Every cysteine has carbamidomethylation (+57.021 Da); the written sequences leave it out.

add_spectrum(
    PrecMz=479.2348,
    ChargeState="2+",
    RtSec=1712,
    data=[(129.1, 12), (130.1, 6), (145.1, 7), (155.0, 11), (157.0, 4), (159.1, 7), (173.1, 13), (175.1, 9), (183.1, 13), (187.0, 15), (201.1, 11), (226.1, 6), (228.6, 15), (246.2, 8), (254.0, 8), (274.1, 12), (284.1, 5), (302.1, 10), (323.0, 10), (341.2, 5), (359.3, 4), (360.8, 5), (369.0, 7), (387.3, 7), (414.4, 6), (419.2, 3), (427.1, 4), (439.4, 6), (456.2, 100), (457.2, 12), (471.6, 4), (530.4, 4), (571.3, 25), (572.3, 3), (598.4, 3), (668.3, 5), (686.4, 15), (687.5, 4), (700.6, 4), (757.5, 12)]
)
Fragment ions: 175.1 = y1 | 246.2 = y2 | 359.3 = y3 | 456.2 = y4 | 571.3 = y5 | 686.4 = y6 | 757.5 = y7 | 201.1 = b2 | 387.3 = b4 | 157.0 = y1-H2O | 341.2 = y3-H2O | 439.4 = y4-NH3 | 668.3 = y6-H2O | 183.1 = b2-H2O | 254.0 = b3-H2O | 173.1 = a2 | 457.2 = y4+i | 572.3 = y5+i | 687.5 = y6+i
Suggested sequence: EAADDPLAR (0.99)
Calculated mass: 956.4563 Da
Error: -1.3 ppm
Matched intensity: 63%
Cleavages seen: 7 of 8
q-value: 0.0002
Protein: Ergothioneine biosynthesis protein EgtB (egtB, A0AAX3WA06)
Protein positions: 144-152
Measured neutral mass: 956.455 Da
Order not fixed by the main ion series: E1-A2

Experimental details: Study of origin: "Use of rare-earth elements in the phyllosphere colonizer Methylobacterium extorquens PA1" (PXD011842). Species sampled: Methylorubrum extorquens PA1. Experimental condition: strain: PA1; material: bacterial cells. The peptides result from digestion with trypsin. Note that the data were acquired on Orbitrap Fusion with HCD fragmentation. MS2 resolution: low (0.5 m/z tolerance).